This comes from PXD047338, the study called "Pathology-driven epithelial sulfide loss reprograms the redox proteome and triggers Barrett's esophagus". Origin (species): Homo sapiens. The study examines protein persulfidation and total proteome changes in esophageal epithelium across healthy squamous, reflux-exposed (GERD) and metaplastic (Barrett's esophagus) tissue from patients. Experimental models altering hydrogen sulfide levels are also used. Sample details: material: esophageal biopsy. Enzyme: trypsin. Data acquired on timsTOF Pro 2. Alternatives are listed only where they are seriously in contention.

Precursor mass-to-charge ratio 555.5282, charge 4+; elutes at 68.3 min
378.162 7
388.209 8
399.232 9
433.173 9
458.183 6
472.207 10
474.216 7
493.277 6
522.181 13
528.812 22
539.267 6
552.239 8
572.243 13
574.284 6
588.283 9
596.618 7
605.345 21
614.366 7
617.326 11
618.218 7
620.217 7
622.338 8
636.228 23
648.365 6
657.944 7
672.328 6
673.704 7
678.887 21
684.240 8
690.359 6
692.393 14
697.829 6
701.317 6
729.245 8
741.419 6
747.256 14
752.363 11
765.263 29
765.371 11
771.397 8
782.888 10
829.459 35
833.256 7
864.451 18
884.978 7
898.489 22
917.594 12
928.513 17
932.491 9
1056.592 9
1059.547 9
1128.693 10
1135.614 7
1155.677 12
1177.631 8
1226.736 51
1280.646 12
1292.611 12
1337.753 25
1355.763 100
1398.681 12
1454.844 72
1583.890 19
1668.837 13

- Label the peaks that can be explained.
  * 692.393 = y6+
* 829.459 = y7+
* 928.513 = y8+
* 528.812 = y9++
* 1155.677 = y10+
* 1226.736 = y11+
* 1355.763 = y12+
* 1454.844 = y13+
* 1583.890 = y14+
* 884.978 = y16++
* 522.181 = b5+
* 636.228 = b6+
* 765.263 = b7+
* 605.345 = y11-NH3++
* 1337.753 = y12-H2O+
* 458.183 = b5-CH4SO+
* 618.218 = b6-H2O+
* 747.256 = b7-H2O+

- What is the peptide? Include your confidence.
  M(ox)DSTANEVEAVKVHSFPTLK
Certainty: 99%